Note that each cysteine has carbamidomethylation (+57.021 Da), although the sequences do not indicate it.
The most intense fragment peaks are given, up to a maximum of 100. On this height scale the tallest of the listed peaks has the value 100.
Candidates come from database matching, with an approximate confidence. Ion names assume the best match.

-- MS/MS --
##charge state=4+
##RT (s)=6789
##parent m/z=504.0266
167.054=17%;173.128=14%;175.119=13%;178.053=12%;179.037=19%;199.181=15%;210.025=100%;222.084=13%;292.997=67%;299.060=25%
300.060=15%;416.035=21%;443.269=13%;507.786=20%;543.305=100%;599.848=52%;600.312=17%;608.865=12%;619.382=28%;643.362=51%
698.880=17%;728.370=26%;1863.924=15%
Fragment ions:
a2	173.13
y1	175.12
y7++	443.27
y8++	507.79
y9++	543.31
y10++	599.85
b6	600.31
y11++	643.36
y12-NH3++	698.88
b7	728.37
Leading candidate: SLRGGEQSLAEELRALQR, 0.90
Cleavages seen: 7 of 17
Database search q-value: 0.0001
Measured neutral mass: 2012.077 Da
Order taken from the database: S1-E6, E12-Q17

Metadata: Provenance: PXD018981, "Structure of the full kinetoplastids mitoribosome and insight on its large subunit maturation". Species listed for the study: Leishmania tarentolae and Trypanosoma cruzi cruzi. Protease used: trypsin. For these measurements the instrument was Q Exactive.